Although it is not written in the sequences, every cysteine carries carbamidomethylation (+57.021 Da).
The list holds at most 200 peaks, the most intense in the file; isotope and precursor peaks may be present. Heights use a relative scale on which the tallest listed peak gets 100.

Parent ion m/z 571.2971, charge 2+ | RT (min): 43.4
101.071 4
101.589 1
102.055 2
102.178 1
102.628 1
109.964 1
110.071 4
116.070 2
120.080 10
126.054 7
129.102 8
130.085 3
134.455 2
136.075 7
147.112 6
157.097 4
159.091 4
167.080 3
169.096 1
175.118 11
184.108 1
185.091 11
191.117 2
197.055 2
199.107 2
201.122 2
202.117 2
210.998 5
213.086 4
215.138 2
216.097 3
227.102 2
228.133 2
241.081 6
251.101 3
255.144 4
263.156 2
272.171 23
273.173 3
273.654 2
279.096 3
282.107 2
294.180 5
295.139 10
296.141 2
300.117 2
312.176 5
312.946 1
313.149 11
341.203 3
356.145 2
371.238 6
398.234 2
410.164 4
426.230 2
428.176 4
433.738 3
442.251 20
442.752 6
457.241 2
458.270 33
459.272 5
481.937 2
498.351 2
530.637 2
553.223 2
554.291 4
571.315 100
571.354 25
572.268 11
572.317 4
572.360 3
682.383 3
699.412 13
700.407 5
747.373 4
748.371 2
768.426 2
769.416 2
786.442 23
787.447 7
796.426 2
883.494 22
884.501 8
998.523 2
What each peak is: 175.118: y1, 272.171: y2, 371.238: y3, 458.270: y4, 699.412: y6, 786.442: y7, 883.494: y8, 442.251: y8 2+, 998.523: y9, 356.145: b3, 255.144: y2-NH3, 682.383: y6-NH3, 341.203: y6-H2O 2+, 768.426: y7-H2O, 769.416: y7-NH3, 433.738: y8-NH3 2+, 241.081: b2-H2O, 553.223: b5-H2O, 116.070: a1, 157.097: internal-PS-CO, 167.080: internal-PS-H2O, 185.091: internal-PS, 201.122: internal-IS, 213.086: internal-DP, 216.097: internal-SQ, 282.107: internal-DPS-H2O, 295.139: internal-PSQ-H2O, 300.117: internal-DPS, 313.149: internal-PSQ, 426.230: internal-PSQI, 428.176: internal-DPSQ, 101.071: Imm-Q, 273.173: y2 isotope, 296.141: internal-PSQ-H2O isotope, 442.752: y8 2+ isotope, 459.272: y4 isotope, 787.447: y7 isotope, 884.501: y8 isotope
Possible sequences:
1. [+42.0106]-TDPSQISVPR (confidence 0.99)
Calculated mass: 1140.5775 Da
Cleavages seen: 8 of 9
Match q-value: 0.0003
Neutral mass: 1140.580 Da
Order taken from the database: Q5-I6

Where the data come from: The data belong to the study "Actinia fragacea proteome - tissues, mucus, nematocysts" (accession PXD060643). Organism(s): Actinia fragacea. Conditions of this sample: extract: SDT buffer protein extract, trypsin digest. Protein digestion was performed with trypsin. The spectra were recorded on Q Exactive HF.